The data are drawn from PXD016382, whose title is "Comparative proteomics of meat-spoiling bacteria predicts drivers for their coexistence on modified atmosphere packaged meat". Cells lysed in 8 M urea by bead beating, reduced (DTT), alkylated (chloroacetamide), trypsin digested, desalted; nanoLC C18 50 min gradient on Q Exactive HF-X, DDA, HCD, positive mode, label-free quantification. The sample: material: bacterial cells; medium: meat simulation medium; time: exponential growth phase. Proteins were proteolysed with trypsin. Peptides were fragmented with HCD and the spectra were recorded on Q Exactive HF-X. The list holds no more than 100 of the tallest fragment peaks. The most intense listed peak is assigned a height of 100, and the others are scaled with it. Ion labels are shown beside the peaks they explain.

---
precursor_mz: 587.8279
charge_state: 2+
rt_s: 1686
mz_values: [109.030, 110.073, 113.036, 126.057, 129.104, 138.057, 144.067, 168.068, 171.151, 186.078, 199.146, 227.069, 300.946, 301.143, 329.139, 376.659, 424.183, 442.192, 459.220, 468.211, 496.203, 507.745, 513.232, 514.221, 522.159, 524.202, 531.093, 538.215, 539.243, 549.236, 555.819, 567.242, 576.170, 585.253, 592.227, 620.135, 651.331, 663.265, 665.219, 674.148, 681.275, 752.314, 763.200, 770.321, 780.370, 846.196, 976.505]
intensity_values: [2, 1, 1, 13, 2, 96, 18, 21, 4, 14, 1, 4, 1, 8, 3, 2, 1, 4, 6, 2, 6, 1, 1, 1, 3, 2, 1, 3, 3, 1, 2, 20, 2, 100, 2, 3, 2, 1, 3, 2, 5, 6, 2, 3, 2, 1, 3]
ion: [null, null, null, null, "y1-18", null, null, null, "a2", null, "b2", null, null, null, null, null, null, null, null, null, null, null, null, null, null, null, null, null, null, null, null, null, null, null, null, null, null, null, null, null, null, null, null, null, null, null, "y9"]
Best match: VVDATEAVKDK
Est. probability: 60%
Precursor neutral mass: 1173.641 Da